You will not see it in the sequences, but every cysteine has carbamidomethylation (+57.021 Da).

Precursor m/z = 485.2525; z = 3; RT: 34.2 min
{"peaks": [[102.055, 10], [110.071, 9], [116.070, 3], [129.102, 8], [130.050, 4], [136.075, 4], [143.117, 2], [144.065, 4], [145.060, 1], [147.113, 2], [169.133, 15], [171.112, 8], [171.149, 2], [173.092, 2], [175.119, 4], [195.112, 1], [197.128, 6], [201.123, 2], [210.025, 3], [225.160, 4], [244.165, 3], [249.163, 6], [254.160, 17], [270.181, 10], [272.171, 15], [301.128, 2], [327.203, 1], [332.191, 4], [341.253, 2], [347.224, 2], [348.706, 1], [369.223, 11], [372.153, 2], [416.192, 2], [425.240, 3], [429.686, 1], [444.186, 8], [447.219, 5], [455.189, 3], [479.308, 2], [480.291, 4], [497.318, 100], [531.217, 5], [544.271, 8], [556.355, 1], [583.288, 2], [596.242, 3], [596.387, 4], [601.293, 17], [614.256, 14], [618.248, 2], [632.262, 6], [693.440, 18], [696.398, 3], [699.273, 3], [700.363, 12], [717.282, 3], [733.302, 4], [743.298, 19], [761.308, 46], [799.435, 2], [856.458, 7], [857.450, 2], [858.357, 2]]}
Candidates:
1) [+42.0106]-TYHSTEPVPRPK - very high
PTMs: acetylation on the N-terminus; Molecular formula: C65H100N18O20; Matched intensity: 68%; Cleavages seen: 9 of 11; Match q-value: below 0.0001; Source protein: Uncharacterized protein (RAM_11095, A0A9R0U7I8); Taxon: Amycolatopsis mediterranei
Annotated peaks: 497.318 y4; 761.308 b6; 743.298 b6-H2O; 693.440 y6; 254.160 int PR; 169.133 int PV-CO; 614.256 b5-H2O; 102.055 immonium E; 110.071 immonium H; 129.102 y1-H2O; 444.186 b3; 197.128 int PV; 249.163 y4^2+; 632.262 b5; 531.217 b4; 136.075 immonium Y; 144.065 b1; 480.291 y4-NH3; 596.387 y5; 116.070 a1; 244.165 y2; 455.189 int HSTE; 347.224 y6^2+; 301.128 int YH; 416.192 a3; 479.308 y4-H2O; 147.113 y1; 858.357 b7; 372.153 b6-H2O^2+; 429.686 b7^2+

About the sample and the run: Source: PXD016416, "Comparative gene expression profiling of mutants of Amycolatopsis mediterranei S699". Sample origin: Amycolatopsis mediterranei S699. The sample was digested using trypsin. Instrument = Q Exactive.